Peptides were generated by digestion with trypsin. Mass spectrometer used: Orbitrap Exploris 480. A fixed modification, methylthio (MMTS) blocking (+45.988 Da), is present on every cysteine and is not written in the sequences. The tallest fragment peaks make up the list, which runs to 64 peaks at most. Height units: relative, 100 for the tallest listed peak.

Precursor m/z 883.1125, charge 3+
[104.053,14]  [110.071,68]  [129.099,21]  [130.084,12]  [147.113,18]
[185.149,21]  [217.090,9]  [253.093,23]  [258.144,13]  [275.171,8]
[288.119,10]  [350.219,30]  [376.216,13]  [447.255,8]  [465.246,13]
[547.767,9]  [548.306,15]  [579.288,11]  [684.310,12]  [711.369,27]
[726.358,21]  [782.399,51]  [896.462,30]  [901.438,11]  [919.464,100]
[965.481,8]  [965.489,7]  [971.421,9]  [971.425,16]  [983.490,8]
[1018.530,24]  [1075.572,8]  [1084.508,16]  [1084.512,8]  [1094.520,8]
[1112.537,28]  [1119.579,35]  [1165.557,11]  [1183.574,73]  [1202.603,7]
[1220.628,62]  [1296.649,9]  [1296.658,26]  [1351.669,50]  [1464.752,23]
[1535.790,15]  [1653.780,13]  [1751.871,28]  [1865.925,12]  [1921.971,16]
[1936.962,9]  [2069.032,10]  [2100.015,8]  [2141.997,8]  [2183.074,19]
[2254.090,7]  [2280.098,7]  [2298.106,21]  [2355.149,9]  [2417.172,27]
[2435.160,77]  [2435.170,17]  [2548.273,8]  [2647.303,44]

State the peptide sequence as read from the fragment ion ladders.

The precursor is at m/z 883.1125, its charge is 3+, and its neutral mass is 2646.316 Da.

Series: y; read from: C-terminus; start: water plus a proton (19.018):
y1 147.113: +128.095 = K
y2 275.171: +128.058 = Q
y3 376.216: +101.045 = T
y4 447.255: +71.039 = A
y5 548.306: +101.051 = T
y6 711.369: +163.063 = Y
y7 782.399: +71.030 = A
y8 919.464: +137.065 = H
y9 1018.530: +99.066 = V
y10 1119.579: +101.049 = T
y11 1220.628: +101.049 = T
y12 1351.669: +131.041 = M
y13 1464.752: +113.083 = L/I
y14 1535.790: +71.038 = A
y16 1751.871: +216.081 = a mass that would fit D + T, or E + S
y18 1921.971: +170.100 = a mass that would fit A + V, or G + L/I
y19 2069.032: +147.061 = F
y20 2183.074: +114.042 = N
y21 2298.106: +115.032 = D
y22 2435.170: +137.064 = H
Spacing between the final y ion and MH+: 212.15 = a mass that would fit L/I + V

b fragments, read from the N-terminus, starting with one proton (1.007):
b? 350.219: +349.212 = a gap, left open
b? 465.246: +115.027 = D
b? 579.288: +114.042 = N
b? 726.358: +147.070 = F
b? 896.462: +170.104 = a mass that would fit A + V, or G + L/I
b? 983.490: +87.028 = S
b? 1112.537: +129.047 = E
b? 1183.574: +71.037 = A
b? 1296.658: +113.084 = L/I
b? 1865.925: +569.267 = a gap, left open
b? 1936.962: +71.037 = A
b? 2100.015: +163.053 = Y

Putting the steps together: [212.15]HDNF[170.104]SEALMTTVHAYTATQK. This is not a full sequence. Each L may be isoleucine.

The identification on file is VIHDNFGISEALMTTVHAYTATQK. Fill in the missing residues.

212.15 Da is VI, whose residues add up to 212.152.
170.104 Da is GI, whose residues add up to 170.106.
Whole peptide: calculated 2646.311 Da, measured 2646.316.

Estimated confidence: 99%
Ion assignments: {"immonium M": 104.053, "immonium H": 110.071, "y1": 147.113, "internal-HD": 253.093, "y2-NH3": 258.144, "y2": 275.171, "internal-SEA": 288.119, "b3": 350.219, "y3": 376.216, "y4": 447.255, "b4": 465.246, "b10-H2O^2": 547.767, "y5": 548.306, "b5": 579.288, "y6": 711.369, "b6": 726.358, "y7": 782.399, "b8": 896.462, "y8": 919.464, "b9-H2O": 965.481, "b9": 983.490, "y9": 1018.530, "b10-H2O": 1094.520, "b10": 1112.537, "y10": 1119.579, "b11-H2O": 1165.557, "b11": 1183.574, "y11": 1220.628, "b12": 1296.658, "y12": 1351.669, "y13": 1464.752, "y14": 1535.790, "y16": 1751.871, "b17": 1865.925, "y18": 1921.971, "b18": 1936.962, "y19": 2069.032, "b19": 2100.015, "y20": 2183.074, "b21-H2O": 2254.090, "y21-H2O": 2280.098, "y21": 2298.106, "b22-H2O": 2355.149, "y22-H2O": 2417.172, "y22": 2435.170, "precursor": 2647.303}